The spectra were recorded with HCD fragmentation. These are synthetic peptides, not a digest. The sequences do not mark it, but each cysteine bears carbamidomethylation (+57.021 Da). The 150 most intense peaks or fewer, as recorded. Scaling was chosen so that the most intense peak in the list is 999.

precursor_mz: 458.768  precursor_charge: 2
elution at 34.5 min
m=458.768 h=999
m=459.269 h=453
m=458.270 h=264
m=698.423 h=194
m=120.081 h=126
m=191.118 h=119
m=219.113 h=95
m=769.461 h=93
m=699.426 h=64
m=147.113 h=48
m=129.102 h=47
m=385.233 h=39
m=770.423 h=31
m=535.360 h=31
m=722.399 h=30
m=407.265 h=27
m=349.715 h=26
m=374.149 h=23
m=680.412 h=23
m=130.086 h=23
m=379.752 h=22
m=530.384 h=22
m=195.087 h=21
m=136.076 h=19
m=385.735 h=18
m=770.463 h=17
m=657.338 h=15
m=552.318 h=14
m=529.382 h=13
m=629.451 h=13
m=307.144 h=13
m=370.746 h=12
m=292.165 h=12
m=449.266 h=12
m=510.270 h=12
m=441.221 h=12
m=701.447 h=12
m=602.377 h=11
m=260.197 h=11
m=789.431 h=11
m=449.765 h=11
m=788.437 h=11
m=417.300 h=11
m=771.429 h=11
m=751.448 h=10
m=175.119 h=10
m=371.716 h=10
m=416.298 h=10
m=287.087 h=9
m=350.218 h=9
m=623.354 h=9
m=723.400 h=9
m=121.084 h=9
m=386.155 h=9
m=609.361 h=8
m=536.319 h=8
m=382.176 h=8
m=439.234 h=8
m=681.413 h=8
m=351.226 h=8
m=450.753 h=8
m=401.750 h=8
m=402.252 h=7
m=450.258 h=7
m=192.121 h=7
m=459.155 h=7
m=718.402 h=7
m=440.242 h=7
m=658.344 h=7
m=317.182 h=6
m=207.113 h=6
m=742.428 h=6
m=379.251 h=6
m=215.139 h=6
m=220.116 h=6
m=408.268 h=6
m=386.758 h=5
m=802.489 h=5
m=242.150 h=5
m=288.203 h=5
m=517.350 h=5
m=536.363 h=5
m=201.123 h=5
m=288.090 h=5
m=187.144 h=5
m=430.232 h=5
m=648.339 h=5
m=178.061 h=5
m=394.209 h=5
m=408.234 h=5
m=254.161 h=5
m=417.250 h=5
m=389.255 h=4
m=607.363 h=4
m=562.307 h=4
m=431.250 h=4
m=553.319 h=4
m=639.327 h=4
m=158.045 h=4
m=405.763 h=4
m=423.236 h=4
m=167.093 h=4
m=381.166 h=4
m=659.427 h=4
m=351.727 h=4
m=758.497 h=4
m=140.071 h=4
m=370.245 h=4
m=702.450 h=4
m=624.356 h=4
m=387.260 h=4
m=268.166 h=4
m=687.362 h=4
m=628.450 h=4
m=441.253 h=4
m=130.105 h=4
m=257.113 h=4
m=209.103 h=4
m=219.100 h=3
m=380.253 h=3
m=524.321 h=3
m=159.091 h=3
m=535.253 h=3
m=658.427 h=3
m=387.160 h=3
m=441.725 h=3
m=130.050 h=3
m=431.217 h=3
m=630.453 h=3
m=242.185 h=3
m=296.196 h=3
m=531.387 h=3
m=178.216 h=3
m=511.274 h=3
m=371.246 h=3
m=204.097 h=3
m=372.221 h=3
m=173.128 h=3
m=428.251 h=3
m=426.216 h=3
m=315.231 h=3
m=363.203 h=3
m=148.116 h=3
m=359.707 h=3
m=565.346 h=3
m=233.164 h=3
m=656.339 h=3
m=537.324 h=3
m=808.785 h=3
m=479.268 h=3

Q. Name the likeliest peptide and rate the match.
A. FAYKFLK
ID confidence: 0.99

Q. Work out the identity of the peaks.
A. 120.081 immonium F, 121.084 immonium F isotope, 129.102 y(1)-H2O, 130.086 y(1)-NH3, 130.105 y(1)-H2O isotope, 136.076 immonium Y, 147.113 y(1), 148.116 y(1) isotope, 191.118 a(2), 192.121 a(2) isotope, 219.113 b(2), 220.116 b(2) isotope, 242.185 y(2)-H2O, 260.197 y(2), 292.165 internal YK, 349.715 y(5)++, 350.218 y(5)++ isotope, 363.203 internal AYK, 382.176 b(3), 385.233 y(6)++, 385.735 y(6)++ isotope, 389.255 y(3)-H2O, 407.265 y(3), 408.268 y(3) isotope, 439.234 internal YKF, 450.258 precursor-NH3++, 458.768 precursor++, 459.269 precursor++ isotope, 510.270 b(4), 511.274 b(4) isotope, 517.350 y(4)-H2O, 535.360 y(4), 536.363 y(4) isotope, 552.318 internal YKFL, 553.319 internal YKFL isotope, 639.327 b(5)-H2O, 657.338 b(5), 658.344 b(5) isotope, 698.423 y(5), 699.426 y(5) isotope, 742.428 a(6), 769.461 y(6), 770.423 b(6), 770.463 y(6) isotope, 771.429 b(6) isotope

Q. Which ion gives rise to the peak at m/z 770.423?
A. The ion b(6) gives the peak at m/z 770.423; it corresponds to the first 6 residues (FAYKFL), charge 1+.

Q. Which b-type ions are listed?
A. b2, b3, b4, b5 and b6.

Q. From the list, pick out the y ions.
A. y1, y2, y3, y4, y5 and y6.